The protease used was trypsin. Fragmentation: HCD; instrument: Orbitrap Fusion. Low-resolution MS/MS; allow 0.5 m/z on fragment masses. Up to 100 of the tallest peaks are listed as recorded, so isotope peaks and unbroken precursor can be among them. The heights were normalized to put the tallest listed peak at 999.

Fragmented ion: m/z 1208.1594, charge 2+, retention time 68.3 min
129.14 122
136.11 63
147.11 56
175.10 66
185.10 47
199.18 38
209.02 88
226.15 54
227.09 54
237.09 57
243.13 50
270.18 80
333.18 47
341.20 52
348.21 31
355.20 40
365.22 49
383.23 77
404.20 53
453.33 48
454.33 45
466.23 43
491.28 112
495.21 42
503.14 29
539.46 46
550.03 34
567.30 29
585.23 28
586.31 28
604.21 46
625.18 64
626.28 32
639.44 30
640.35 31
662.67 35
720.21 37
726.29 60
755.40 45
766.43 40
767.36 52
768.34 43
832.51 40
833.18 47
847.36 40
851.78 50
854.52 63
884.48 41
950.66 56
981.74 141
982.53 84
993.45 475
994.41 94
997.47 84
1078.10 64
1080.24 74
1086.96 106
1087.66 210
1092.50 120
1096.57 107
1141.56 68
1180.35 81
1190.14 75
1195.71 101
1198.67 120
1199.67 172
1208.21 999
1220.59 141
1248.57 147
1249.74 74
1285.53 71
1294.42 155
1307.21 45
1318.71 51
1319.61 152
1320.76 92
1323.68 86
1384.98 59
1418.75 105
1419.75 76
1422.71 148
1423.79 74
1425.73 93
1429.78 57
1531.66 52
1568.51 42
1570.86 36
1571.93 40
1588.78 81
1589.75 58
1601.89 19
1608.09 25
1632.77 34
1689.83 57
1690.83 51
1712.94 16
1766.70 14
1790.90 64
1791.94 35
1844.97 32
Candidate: NKPATLSTGLVIQVPEYLSAGEK
Estimated probability: 95%
Chemical formula: C108H179N27O35
Calculated mass: 2414.3057 Da
Precursor error: -0.6 ppm
Share of listed intensity explained: 28%
Cleavages seen: 11 of 22
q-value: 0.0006
Residues the ladder does not order: N1-K2, P3-L6, S7-I12, P15-E16, G21-E22
Ion assignments: 129.14 [y1-H2O]; 136.11 [imm Y]; 147.11 [y1]; 226.15 [b2-NH3]; 243.13 [b2]; 333.18 [y3]; 383.23 [a4]; 404.20 [y4]; 491.28 [y5]; 495.21 [b5-NH3]; 586.31 [y6-H2O]; 604.21 [y6]; 625.18 [b6]; 626.28 [b6 13C]; 767.36 [y7]; 993.45 [y9]; 994.41 [y9 13C]; 1092.50 [y10]; 1195.71 [b12]; 1220.59 [y11]; 1323.68 [b13]; 1422.71 [b14]; 1423.79 [b14 13C]; 1790.90 [y17]; 1791.94 [y17 13C]